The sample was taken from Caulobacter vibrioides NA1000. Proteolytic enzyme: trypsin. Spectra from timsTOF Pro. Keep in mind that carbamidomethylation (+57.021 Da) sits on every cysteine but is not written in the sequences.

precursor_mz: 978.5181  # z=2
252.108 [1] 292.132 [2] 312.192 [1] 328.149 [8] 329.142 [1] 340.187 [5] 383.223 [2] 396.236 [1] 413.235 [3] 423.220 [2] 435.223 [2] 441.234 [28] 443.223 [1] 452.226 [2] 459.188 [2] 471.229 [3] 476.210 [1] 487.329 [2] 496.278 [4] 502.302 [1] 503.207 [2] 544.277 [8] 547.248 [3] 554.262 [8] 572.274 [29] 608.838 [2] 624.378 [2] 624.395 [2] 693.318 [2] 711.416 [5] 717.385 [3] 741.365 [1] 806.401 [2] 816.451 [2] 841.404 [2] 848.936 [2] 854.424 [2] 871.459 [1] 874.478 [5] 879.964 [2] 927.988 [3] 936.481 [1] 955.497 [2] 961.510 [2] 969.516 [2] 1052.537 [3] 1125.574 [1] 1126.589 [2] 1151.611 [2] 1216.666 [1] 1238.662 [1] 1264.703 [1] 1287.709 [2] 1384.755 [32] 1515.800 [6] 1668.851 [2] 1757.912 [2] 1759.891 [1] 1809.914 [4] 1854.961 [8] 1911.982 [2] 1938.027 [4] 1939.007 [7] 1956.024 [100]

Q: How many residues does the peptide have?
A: Number of residues: 17.

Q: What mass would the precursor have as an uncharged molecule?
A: Neutral mass: 1955.022 Da; formula: (m/z − 1.00728) × 2.

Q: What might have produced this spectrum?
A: TPELMPATLQYSHNILK 0.99

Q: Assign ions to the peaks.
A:
- y4, 487.329
- y5, 624.378
- y6, 711.416
- y7, 874.478
- y10, 1216.666
- y10²⁺, 608.838
- y11, 1287.709
- y12, 1384.755
- y13, 1515.800
- y15, 1757.912
- y16, 1854.961
- y16²⁺, 927.988
- b3, 328.149
- b4, 441.234
- b5, 572.274
- b8, 841.404
- b15²⁺, 848.936
- b16, 1809.914
- b4-H2O, 423.220
- b5-H2O, 554.262
- b9-H2O, 936.481
- a5, 544.277
- prec-H2O²⁺, 969.516
- prec, 1956.024
- internal HN, 252.108
- internal PEL, 340.187
- internal SHNI, 452.226
- internal PELM, 471.229

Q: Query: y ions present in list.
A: y4, y5, y6, y7, y10, y11, y12, y13, y15 and y16.

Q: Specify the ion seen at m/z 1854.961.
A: m/z 1854.961 is assigned as y16, that is, the last 16 residues (PELMPATLQYSHNILK), charge 1+.